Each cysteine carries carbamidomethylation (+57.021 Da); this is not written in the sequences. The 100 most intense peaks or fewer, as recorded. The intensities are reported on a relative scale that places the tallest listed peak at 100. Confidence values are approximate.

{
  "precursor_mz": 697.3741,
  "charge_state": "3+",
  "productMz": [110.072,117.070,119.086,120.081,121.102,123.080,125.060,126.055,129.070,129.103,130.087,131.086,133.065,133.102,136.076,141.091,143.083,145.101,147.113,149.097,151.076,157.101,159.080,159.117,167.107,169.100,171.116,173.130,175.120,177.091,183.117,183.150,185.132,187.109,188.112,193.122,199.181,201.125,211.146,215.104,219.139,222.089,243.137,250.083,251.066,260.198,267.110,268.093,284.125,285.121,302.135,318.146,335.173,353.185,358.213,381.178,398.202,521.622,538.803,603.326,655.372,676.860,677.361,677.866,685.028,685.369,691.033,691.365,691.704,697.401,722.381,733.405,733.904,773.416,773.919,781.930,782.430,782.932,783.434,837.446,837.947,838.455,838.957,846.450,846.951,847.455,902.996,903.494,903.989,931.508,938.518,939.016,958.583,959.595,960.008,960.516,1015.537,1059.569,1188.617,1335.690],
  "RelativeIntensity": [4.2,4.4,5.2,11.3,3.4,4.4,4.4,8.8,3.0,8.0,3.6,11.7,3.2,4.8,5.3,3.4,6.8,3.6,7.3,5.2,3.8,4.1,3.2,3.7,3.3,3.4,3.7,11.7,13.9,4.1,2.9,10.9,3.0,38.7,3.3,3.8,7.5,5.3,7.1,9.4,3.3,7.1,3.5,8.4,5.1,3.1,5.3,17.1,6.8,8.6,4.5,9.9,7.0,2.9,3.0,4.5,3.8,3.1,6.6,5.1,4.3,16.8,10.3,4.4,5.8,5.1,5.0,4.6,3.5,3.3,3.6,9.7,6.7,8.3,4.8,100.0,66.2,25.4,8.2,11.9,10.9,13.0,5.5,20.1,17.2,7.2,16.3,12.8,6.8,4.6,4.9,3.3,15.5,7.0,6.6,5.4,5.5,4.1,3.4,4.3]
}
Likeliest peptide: DVSLGGCSLN(deam)KPPFLMLLK
Posterior probability: 0.90
Modifications: deamidation on N10; Chemical formula: C94H156N22O27S2; Monoisotopic mass: 2089.0952 Da; Precursor error: +2.5 ppm; Share of listed intensity explained: 16%; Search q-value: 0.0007; Protein's organism: Homo sapiens; Precursor neutral mass: 2089.100 Da; Stretches of unproven order: D1-V2, G5-K11, P12-L17
Matched peaks:
y1	147.113
y2	260.198
y8	958.583
y15++	838.455
y17++	938.518
b2	215.104
b3	302.135
y1-H2O	129.103
y1-NH3	130.087
b3-H2O	284.125
a2	187.109
imm(F)	120.081
a2 isotope	188.112
y15++ isotope	838.957
y17++ isotope	939.016

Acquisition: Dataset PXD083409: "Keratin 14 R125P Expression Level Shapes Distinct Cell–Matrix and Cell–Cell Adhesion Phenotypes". The sample analysed here came from Homo sapiens. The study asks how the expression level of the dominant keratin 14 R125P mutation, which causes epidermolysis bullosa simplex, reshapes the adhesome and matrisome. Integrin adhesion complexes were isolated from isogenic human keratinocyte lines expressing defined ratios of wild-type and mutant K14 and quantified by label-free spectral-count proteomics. The proteins had been digested by trypsin. Which instrument? Q Exactive HF.